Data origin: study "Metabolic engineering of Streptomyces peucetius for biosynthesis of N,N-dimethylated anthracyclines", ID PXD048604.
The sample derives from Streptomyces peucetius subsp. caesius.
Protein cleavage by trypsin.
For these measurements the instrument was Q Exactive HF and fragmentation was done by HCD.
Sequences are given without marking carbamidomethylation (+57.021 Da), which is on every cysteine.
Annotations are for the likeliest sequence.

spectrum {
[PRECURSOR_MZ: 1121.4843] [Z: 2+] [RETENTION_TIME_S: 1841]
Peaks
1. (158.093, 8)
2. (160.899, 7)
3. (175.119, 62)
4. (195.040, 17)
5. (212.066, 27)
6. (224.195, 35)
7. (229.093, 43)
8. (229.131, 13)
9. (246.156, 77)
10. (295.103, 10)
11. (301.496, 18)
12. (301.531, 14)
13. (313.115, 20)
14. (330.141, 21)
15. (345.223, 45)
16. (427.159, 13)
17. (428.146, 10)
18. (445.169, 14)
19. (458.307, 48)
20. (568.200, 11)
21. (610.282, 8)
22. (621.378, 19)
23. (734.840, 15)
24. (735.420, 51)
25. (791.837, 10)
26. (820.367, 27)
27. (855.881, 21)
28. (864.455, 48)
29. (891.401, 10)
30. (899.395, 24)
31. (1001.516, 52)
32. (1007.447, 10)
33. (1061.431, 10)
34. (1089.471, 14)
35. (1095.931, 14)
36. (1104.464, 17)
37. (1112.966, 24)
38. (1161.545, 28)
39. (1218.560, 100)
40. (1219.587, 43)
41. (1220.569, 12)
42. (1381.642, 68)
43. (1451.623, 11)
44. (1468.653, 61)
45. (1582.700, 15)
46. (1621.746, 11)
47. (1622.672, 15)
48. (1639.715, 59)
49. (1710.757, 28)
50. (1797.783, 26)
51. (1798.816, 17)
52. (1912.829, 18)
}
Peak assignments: 175.119 y1, 246.156 y2, 345.223 y3, 458.307 y4, 621.378 y5, 735.420 y6, 864.455 y7, 1001.516 y8, 1161.545 y9, 1218.560 y10, 1381.642 y11, 1468.653 y12, 734.840 y12^2, 1582.700 y13, 1639.715 y14, 820.367 y14^2, 1710.757 y15, 855.881 y15^2, 1797.783 y16, 899.395 y16^2, 1912.829 y17, 1007.447 y18^2, 229.093 b2, 330.141 b3, 445.169 b4, 158.093 y1-17, 229.131 y2-17, 1451.623 y12-17, 1621.746 y14-18, 1622.672 y14-17, 212.066 b2-17, 313.115 b3-17, 427.159 b4-18, 428.146 b4-17, 1112.966 precursor-17^2
Interpretation: NNTDSAGNSYGCHENYLVAR
Match confidence: 0.99
Mods: only the fixed ones
Theoretical neutral mass: 2240.9505 Da
Error: +1.6 ppm
Share of listed intensity explained: 81%
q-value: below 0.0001
Protein: Pup--protein ligase (pafA, A0ABY6I4L8)
Residues: 111-130
Measured neutral mass: 2240.954 Da
Order not fixed by the main ion series: none